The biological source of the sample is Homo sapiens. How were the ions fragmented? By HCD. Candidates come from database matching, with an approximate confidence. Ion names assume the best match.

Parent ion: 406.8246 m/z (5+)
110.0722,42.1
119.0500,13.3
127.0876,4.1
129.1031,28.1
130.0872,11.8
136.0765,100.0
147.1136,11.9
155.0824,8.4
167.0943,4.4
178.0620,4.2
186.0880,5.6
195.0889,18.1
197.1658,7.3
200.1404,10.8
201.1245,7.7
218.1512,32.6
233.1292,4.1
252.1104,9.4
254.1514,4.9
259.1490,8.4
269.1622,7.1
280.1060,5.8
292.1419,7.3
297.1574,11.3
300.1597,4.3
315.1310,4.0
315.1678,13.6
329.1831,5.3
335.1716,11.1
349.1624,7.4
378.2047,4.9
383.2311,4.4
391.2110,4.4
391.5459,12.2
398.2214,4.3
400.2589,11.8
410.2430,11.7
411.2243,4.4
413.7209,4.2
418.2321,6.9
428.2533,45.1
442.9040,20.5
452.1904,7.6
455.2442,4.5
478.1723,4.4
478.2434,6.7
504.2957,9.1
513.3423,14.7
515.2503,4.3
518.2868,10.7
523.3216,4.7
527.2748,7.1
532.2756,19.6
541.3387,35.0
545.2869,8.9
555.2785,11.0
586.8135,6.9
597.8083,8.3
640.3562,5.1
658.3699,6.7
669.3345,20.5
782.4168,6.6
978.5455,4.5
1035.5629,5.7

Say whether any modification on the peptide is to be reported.
The answer is no.

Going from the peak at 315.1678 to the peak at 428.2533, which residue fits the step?
The difference is 113.0855, which corresponds to leucine or isoleucine (L/I), residue mass 113.0841.

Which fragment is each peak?
- 147.1136: y1
- 218.1512: y2
- 418.2321: y4
- 532.2756: y5
- 669.3345: y6
- 335.1716: y6(2+)
- 782.4168: y7
- 978.5455: y9
- 1035.5629: y10
- 518.2868: y10(2+)
- 586.8135: y11(2+)
- 391.5459: y11(3+)
- 442.9040: y13(3+)
- 200.1404: b2
- 315.1678: b3
- 428.2533: b4
- 541.3387: b5
- 129.1031: y1-H2O
- 130.0872: y1-NH3
- 201.1245: y2-NH3
- 329.1831: y3-H2O
- 515.2503: y5-NH3
- 297.1574: b3-H2O
- 410.2430: b4-H2O
- 411.2243: b4-NH3
- 523.3216: b5-H2O
- 400.2589: a4
- 513.3423: a5
- 127.0876: int. PG-CO
- 155.0824: int. PG
- 167.0943: int. GH-CO
- 186.0880: int. NA
- 195.0889: int. GH
- 252.1104: int. HN
- 254.1514: int. GPV
- 292.1419: int. PGH
- 300.1597: int. ADI
- 315.1310: int. NAE
- 349.1624: int. PGHG
- 391.2110: int. HGPV
- 452.1904: int. HNAE
- 545.2869: int. PGHGPV
- 110.0722: Imm-H
- 136.0765: Imm-Y

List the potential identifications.
KADIIYPGHGPVIHNAEAK (confidence 99%)